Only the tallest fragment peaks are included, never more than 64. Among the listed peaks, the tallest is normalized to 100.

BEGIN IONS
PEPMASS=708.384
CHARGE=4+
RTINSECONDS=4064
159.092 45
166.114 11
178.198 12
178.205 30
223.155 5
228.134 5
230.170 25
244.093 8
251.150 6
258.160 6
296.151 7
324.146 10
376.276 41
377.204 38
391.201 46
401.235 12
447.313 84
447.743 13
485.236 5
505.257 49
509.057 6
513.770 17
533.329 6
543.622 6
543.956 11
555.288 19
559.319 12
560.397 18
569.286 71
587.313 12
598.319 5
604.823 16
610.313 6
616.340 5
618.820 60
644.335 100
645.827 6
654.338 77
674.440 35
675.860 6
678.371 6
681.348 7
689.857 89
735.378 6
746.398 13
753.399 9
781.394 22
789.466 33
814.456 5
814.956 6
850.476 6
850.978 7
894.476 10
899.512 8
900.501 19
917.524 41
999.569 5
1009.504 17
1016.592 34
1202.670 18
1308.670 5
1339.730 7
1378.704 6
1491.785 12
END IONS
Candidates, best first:
1) [+229.1629]-GNWGHLDQVAALHWVQDNIAK[+229.1629] (prob. 99%)
Modified residues: a TMT 6/10/11-plex tag on the N-terminus and a TMT 6/10/11-plex tag on K21
Calculated monoisotopic mass: 2829.5080 Da
Explained intensity: 83%
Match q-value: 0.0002
Neutral mass: 2829.507 Da
Assignments: b4 (644.335), b11++ (689.857), y2 (447.313), b10++ (654.338), b8++ (569.286), b9++ (618.820), b7++ (505.257), b5++ (391.201), Imm-W (159.092), y6 (917.524), y1 (376.276), y4 (674.440), y7 (1016.592), y5 (789.466), whole tag (230.170), b5 (781.394), y6-NH3 (900.501), y3 (560.397), y8 (1202.670), b7 (1009.504), b12++ (746.398), b6++ (447.743), b3 (587.313), b12 (1491.785), a3 (559.319), b2 (401.235), b13+++ isotope (543.956), b6 (894.476), int(HW) (324.146), a5 (753.399), y6-H2O (899.512), int(DQ) (244.093), int(HW-CO) (296.151), y9 (1339.730), b11 (1378.704), b13+++ (543.622), b10-NH3++ (645.827), int(HL) (251.150), int(HL-CO) (223.155), int(QV) (228.134), y7-NH3 (999.569), a4 (616.340)

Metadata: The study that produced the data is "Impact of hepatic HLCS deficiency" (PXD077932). Sample source (organism): Mus musculus. Sample conditions: run type: fraction series; material: liver; genotype: Hlcs floxed; time: 24 h fasted; tmt mix: eGFP-injected control and iCre-injected Hlcs liver knockout; fraction: 10. Digestion: trypsin. Instrument: Orbitrap Fusion Lumos; fragmentation: HCD.